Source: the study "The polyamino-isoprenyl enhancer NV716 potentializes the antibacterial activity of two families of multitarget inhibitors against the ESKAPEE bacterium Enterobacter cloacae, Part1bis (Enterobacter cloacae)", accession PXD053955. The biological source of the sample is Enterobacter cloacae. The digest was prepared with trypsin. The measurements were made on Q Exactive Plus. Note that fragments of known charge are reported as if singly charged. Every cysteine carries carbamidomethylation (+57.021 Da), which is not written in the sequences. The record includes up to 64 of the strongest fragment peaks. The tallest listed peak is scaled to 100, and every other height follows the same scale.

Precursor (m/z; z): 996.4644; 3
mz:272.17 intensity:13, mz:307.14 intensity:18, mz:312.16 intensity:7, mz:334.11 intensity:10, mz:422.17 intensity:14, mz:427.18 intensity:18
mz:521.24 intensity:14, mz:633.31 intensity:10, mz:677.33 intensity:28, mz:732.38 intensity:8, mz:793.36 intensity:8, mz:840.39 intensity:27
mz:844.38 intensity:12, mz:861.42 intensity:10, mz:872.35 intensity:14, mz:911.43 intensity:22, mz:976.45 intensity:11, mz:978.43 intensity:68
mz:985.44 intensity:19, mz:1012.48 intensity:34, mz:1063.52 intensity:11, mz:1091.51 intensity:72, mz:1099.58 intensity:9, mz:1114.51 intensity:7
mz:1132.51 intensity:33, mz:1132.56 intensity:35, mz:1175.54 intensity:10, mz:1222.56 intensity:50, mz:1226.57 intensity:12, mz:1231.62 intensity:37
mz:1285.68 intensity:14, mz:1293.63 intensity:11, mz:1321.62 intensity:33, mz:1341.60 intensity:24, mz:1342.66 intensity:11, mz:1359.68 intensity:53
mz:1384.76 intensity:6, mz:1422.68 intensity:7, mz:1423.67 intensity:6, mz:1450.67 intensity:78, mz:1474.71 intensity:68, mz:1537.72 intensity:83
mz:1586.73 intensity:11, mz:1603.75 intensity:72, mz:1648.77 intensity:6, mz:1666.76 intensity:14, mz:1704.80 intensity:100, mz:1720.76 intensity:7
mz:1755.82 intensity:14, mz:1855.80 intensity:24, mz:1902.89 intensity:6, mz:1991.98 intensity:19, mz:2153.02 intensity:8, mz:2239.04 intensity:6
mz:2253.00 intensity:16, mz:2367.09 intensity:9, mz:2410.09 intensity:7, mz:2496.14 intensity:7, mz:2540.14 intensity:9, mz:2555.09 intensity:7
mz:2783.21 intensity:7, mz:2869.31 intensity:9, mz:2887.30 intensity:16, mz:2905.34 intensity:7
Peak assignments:
307.14,y2
422.17,y3
521.24,y4
677.33,y6
840.39,y7
911.43,y8
1012.48,y9
1226.57,y11
1341.60,y12
1537.72,y14
1666.76,y15
978.43,b9
1091.51,b10
1222.56,b11
1321.62,b12
1450.67,b13
1648.77,y15-H2O
1175.54,b22-H2O 2+
1063.52,a10
1293.63,a12
312.16,internal-PVD
427.18,internal-PVDD
Candidates, best first:
1) RFDETGSGQIMVEPVDDVTAYGVVDCK - 0.99
Modifications: only the fixed ones
Elemental formula: C127H199N33O46S2
Precursor error: +0.8 ppm
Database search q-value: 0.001
Protein: UTP--glucose-1-phosphate uridylyltransferase (galU, A0A7H8UG95)
Residues: 158-184
Taxon: Enterobacter cloacae
Residues the ladder does not order: R1-Q9, P14-V15, D17-V18, G22-V23, C26-K27